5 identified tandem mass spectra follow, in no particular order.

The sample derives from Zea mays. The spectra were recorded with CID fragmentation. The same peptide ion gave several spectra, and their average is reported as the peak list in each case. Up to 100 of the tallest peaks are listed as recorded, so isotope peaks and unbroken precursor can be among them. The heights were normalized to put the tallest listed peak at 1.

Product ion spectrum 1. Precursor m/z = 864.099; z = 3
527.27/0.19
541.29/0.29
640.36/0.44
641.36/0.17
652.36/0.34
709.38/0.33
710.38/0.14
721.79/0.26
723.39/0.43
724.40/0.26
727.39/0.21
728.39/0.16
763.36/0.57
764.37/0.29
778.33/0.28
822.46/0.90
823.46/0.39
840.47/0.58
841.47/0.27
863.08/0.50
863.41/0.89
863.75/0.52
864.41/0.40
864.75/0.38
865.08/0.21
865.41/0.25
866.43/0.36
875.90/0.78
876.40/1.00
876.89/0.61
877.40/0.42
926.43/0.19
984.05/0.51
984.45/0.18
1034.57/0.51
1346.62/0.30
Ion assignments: 763.36 [y7], 926.43 [y8], 875.90 [y17²⁺], 541.29 [b5], 640.36 [b6], 727.39 [b7], 840.47 [b8], 709.38 [b7-H2O], 822.46 [b8-H2O], 641.36 [b6 M+1], 710.38 [b7-H2O M+1], 728.39 [b7 M+1], 764.37 [y7 M+1], 823.46 [b8-H2O M+1], 841.47 [b8 M+1], 876.40 [y17²⁺ M+1], 876.89 [y17²⁺ M+2], 877.40 [y17²⁺ M+3]
Call: LINEAVSIPVIGDGDNGYGNSMNIK [90%]
Calculated monoisotopic mass: 2589.2745 Da

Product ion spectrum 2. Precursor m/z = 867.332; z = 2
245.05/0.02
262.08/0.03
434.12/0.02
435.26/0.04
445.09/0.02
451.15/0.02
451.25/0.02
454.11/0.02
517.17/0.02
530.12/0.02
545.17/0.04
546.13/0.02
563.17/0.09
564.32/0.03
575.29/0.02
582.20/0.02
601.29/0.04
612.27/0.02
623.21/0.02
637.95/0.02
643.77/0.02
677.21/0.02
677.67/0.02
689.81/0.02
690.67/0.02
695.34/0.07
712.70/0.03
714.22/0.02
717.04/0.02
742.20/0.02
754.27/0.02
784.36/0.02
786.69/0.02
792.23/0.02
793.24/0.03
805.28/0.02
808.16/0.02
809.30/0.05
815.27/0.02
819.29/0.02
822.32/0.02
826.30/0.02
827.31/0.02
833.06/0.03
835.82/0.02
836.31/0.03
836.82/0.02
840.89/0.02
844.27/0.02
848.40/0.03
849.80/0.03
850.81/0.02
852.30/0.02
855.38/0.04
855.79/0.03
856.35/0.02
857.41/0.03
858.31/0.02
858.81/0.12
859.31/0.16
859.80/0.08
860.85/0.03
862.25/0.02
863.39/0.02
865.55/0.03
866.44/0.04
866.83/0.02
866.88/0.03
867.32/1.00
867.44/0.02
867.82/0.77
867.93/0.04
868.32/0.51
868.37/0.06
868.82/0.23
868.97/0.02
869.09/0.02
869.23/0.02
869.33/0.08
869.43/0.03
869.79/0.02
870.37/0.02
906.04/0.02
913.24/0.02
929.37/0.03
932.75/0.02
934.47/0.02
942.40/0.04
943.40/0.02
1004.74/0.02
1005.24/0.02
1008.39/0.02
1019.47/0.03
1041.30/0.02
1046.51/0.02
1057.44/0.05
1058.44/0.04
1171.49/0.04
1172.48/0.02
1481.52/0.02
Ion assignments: 435.26 [y3], 564.32 [y4], 695.34 [y5], 855.38 [y6], 942.40 [y7], 1057.44 [y8], 1171.49 [y9], 262.08 [b2], 434.12 [b4], 563.17 [b5], 677.21 [b6], 792.23 [b7], 245.05 [b2-NH3], 545.17 [b5-H2O], 546.13 [b5-NH3], 815.27 [b8-CH4SO], 862.25 [b8-NH3], 858.31 [prec-H2O²⁺], 858.81 [prec-NH3²⁺], 867.32 [prec²⁺], 859.31 [prec-NH3²⁺ M+1], 859.80 [prec-NH3²⁺ M+2], 867.82 [prec²⁺ M+1], 868.32 [prec²⁺ M+2], 868.82 [prec²⁺ M+3], 943.40 [y7 M+1], 1058.44 [y8 M+1], 1172.48 [y9 M+1]
Call: M(ox)NGDENDSC(cam)MEFLR [99%]
Calculated monoisotopic mass: 1732.6491 Da

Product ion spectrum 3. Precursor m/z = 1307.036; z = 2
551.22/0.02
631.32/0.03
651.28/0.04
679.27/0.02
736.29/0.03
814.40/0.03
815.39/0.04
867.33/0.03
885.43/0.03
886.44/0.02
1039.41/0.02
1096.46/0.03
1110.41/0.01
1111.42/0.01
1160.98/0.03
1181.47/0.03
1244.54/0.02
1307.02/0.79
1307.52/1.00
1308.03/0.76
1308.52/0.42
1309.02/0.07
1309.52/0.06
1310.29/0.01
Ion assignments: 814.40 [y10], 885.43 [y11], 1244.54 [y14], 551.22 [b5], 679.27 [b7], 736.29 [b8], 867.33 [b9], 1039.41 [b11], 1110.41 [b12], 1181.47 [b13], 651.28 [a7], 1307.02 [prec²⁺], 886.44 [y11 M+1], 1111.42 [b12 M+1], 1307.52 [prec²⁺ M+1], 1308.03 [prec²⁺ M+2], 1308.52 [prec²⁺ M+3]
Call: MYQGAGAGMGDAAGMDEDAPSGGSGAGPK [90%]
Calculated monoisotopic mass: 2612.0578 Da

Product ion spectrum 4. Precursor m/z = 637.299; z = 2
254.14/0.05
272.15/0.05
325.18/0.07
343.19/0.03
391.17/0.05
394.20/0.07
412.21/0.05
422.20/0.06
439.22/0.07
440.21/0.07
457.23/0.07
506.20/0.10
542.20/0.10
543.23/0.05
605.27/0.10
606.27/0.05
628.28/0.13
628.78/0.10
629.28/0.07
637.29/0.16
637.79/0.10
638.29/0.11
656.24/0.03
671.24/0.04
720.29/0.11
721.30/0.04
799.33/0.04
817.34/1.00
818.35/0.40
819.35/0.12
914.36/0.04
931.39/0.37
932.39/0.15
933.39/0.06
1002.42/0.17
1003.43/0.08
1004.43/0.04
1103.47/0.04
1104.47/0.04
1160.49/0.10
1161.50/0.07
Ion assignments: 391.17 [y3], 506.20 [y4], 605.27 [y5], 720.29 [y6], 817.34 [y7], 931.39 [y8], 1002.42 [y9], 1103.47 [y10], 1160.49 [y11], 272.15 [b3], 343.19 [b4], 457.23 [b5], 799.33 [y7-H2O], 914.36 [y8-NH3], 543.23 [y10-H2O²⁺], 254.14 [b3-H2O], 325.18 [b4-H2O], 439.22 [b5-H2O], 440.21 [b5-NH3], 628.28 [prec-H2O²⁺], 637.29 [prec²⁺], 542.20 [int PDVDD], 671.24 [int PDVDDE], 606.27 [y5 M+1], 628.78 [prec-H2O²⁺ M+1], 629.28 [prec-H2O²⁺ M+2], 637.79 [prec²⁺ M+1], 638.29 [prec²⁺ M+2], 721.30 [y6 M+1], 818.35 [y7 M+1], 819.35 [y7 M+2], 932.39 [y8 M+1], 933.39 [y8 M+2], 1003.43 [y9 M+1], 1004.43 [y9 M+2], 1104.47 [y10 M+1], 1161.50 [y11 M+1]
Call: LGTANPDVDDEK [99%]
Calculated monoisotopic mass: 1272.5834 Da

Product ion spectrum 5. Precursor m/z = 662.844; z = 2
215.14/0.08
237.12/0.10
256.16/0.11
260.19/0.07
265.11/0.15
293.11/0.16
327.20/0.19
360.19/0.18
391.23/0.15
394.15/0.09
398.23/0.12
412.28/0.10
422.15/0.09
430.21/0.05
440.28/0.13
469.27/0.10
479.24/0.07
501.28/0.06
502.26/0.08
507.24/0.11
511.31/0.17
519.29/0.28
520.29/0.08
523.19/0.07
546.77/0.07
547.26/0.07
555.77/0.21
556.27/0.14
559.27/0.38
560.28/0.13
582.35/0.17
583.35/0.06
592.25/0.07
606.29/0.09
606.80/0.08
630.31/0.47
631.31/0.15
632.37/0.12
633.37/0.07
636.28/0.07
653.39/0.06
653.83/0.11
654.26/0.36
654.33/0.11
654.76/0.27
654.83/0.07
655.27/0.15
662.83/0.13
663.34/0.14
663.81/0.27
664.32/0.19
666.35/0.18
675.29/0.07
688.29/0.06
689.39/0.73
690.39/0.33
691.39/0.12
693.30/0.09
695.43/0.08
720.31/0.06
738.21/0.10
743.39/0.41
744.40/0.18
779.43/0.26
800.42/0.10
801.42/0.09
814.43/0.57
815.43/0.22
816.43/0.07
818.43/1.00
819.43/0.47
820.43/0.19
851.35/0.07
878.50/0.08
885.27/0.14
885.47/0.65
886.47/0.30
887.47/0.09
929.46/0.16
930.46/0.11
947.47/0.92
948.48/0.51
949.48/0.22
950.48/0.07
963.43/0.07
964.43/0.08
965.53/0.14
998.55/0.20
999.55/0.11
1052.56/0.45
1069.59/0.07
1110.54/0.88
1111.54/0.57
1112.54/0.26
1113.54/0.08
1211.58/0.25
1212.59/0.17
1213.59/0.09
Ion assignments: 260.19 [y2], 391.23 [y3], 519.29 [y4], 632.37 [y5], 689.39 [y6], 818.43 [y7], 947.47 [y8], 1110.54 [y9], 555.77 [y9²⁺], 1211.58 [y10], 606.29 [y10²⁺], 215.14 [b2], 507.24 [b4], 636.28 [b5], 693.30 [b6], 501.28 [y4-H2O], 502.26 [y4-NH3], 800.42 [y7-H2O], 929.46 [y8-H2O], 546.77 [y9-H2O²⁺], 547.26 [y9-NH3²⁺], 360.19 [b3-H2O], 675.29 [b6-H2O], 479.24 [a4], 653.83 [prec-H2O²⁺], 662.83 [prec²⁺], 237.12 [int TY-CO], 265.11 [int TY], 293.11 [int YE], 394.15 [int TYE], 422.15 [int YEE], 430.21 [int GIQM], 523.19 [int TYEE], 520.29 [y4 M+1], 556.27 [y9²⁺ M+1], 606.80 [y10²⁺ M+1], 633.37 [y5 M+1], 654.33 [prec-H2O²⁺ M+1], 654.83 [prec-H2O²⁺ M+2], 663.34 [prec²⁺ M+1], 690.39 [y6 M+1], 691.39 [y6 M+2], 801.42 [y7-H2O M+1], 819.43 [y7 M+1], 820.43 [y7 M+2], 930.46 [y8-H2O M+1], 948.48 [y8 M+1], 949.48 [y8 M+2], 950.48 [y8 M+3], 1111.54 [y9 M+1], 1112.54 [y9 M+2], 1113.54 [y9 M+3], 1212.59 [y10 M+1], 1213.59 [y10 M+2]
Call: LTYEEGIQMLK [99%]
Calculated monoisotopic mass: 1323.6744 Da